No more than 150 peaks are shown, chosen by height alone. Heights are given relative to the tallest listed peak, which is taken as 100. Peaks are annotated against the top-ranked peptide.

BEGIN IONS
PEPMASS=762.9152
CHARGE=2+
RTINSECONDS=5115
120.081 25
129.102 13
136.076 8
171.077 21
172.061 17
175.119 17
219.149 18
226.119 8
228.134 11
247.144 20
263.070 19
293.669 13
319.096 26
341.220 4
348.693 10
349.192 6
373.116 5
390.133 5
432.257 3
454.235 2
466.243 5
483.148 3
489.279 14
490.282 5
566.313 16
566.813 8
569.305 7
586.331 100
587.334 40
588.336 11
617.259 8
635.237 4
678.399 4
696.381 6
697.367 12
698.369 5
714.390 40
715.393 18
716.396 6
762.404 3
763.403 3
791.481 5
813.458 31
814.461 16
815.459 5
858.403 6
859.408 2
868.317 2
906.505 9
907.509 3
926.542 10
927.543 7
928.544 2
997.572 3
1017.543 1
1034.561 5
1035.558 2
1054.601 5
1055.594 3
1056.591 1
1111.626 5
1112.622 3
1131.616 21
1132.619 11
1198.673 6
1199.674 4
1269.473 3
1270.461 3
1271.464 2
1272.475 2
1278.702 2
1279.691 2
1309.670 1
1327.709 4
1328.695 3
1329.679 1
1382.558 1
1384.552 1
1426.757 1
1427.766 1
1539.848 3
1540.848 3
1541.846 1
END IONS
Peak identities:
ion	m/z
y1 +R	175.119
y3 +QY	466.243
y5 +LV	678.399
y6 +L	791.481
y7 +D	906.505
y8 +Q	1034.561
y9 +P	1131.616
y9(2+)	566.313
b2 +VF	247.144
y8-NH3	1017.543
a2	219.149
internal-LVQ	341.220
F immonium	120.081
Y immonium	136.076
y9(2+) M+1	566.813
y7 M+1	907.509
y8 M+1	1035.558
y9 M+1	1132.619
Peptide: VFFPQDLLVQYR [almost certain, 99%]
PTMs: none
Molecular formula: C74H109N17O18
Mass error: +1.4 ppm
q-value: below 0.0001

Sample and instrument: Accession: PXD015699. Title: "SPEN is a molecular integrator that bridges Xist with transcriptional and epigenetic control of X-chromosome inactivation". Origin (species): Mus musculus. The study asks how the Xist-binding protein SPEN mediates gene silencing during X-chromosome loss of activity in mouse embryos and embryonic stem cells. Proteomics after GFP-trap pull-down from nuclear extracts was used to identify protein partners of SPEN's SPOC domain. Sample conditions: material: nuclear extract; extract: GFP-trap immunoprecipitate. Proteolytic enzyme: trypsin. The spectra come from Q Exactive HF-X, and fragmentation was by HCD.